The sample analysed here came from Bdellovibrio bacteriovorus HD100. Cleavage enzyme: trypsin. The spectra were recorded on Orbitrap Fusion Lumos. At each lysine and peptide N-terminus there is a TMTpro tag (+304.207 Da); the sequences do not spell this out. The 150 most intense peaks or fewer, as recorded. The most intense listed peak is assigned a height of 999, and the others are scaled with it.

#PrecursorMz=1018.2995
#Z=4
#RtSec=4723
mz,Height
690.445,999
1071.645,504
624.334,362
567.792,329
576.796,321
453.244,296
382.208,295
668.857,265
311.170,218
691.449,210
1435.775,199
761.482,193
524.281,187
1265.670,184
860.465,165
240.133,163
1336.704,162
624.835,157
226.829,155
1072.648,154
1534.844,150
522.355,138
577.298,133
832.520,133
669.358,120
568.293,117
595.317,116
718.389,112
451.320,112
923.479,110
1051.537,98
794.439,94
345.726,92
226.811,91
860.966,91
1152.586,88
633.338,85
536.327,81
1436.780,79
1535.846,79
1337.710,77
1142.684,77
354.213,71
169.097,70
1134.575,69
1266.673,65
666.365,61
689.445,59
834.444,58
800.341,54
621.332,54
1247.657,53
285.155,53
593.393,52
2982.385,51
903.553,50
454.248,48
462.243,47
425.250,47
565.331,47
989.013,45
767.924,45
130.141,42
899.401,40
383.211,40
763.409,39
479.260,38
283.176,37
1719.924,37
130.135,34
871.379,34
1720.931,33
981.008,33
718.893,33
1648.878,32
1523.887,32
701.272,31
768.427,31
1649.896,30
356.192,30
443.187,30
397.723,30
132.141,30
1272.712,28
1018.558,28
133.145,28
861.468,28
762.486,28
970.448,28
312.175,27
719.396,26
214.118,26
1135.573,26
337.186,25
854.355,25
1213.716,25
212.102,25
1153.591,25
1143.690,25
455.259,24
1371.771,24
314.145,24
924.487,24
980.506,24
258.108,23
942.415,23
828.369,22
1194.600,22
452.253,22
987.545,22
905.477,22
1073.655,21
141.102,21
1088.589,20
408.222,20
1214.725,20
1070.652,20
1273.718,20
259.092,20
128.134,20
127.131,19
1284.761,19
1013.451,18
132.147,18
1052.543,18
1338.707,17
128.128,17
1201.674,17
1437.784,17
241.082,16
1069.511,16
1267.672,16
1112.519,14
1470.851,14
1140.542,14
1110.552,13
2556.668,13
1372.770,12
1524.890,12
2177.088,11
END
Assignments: 451.320 y1 +K, 522.355 y2 +A, 593.393 y3 +A, 690.445 y4 +P, 345.726 y4++, 761.482 y5 +A, 832.520 y6 +A, 903.553 y7 +A, 1071.645 y9 +PA, 536.327 y9++, 1142.684 y10 +A, 1213.716 y11 +A, 1284.761 y12 +A, 1523.887 y15 +PAA, 452.253 b1 +M[Oxidation], 565.331 b2 +I, 794.439 b5 +TGA, 923.479 b6 +E, 1051.537 b7 +Q, 1152.586 b8 +T, 1265.670 b9 +I, 1336.704 b10 +A, 1435.775 b11 +V, 1534.844 b12 +V, 1648.878 b13 +N, 1719.924 b14 +A, 905.477 b6-H2O, 987.545 b7-CH4SO, 1088.589 b8-CH4SO, 1134.575 b8-H2O, 1201.674 b9-CH4SO, 1247.657 b9-H2O, 1272.712 b10-CH4SO, 1371.771 b11-CH4SO, 1470.851 b12-CH4SO, 141.102 AP-CO internal, 169.097 AP internal, 214.118 VN internal, 240.133 AAP internal, 241.082 EE-H2O internal, 258.108 EQ internal, 259.092 EE internal, 285.155 VNA internal, 311.170 AAAP internal, 314.145 NAQ internal, 382.208 PAAAA internal, 443.187 NAQE internal, 453.244 PAAAAA internal, 479.260 PAAAAP internal, 127.131 reporter ion, 128.128 reporter ion, 128.134 reporter ion, 130.135 reporter ion, 130.141 reporter ion, 132.141 reporter ion, 132.147 reporter ion, 133.145 reporter ion, 312.175 AAAP internal iso1, 383.211 PAAAA internal iso1, 454.248 PAAAAA internal iso1, 691.449 y4 iso1, 762.486 y5 iso1, 924.487 b6 iso1, 1052.543 b7 iso1, 1072.648 y9 iso1, 1073.655 y9 iso2, 1135.573 b8-H2O iso1, 1143.690 y10 iso1, 1153.591 b8 iso1, 1214.725 y11 iso1, 1266.673 b9 iso1, 1267.672 b9 iso2, 1273.718 b10-CH4SO iso1, 1337.710 b10 iso1, 1338.707 b10 iso2, 1372.770 b11-CH4SO iso1, 1436.780 b11 iso1, 1437.784 b11 iso2, 1524.890 y15 iso1, 1535.846 b12 iso1, 1720.931 b14 iso1
Top hit: M[Oxidation]ITGAEQTIAVVNAQEEEVAAAPAAAAAPAAAAPAAK 99%
Chemical formula: C164[13C]14H295N43[15N]4O58S
Calculated monoisotopic mass: 4069.1651 Da
Precursor error: +0.9 ppm
Bonds covered: 24 of 36
Measured neutral mass: 4069.169 Da
Residues the ladder does not order: T3-A5, Q15-A22, P23-A25, P29-A30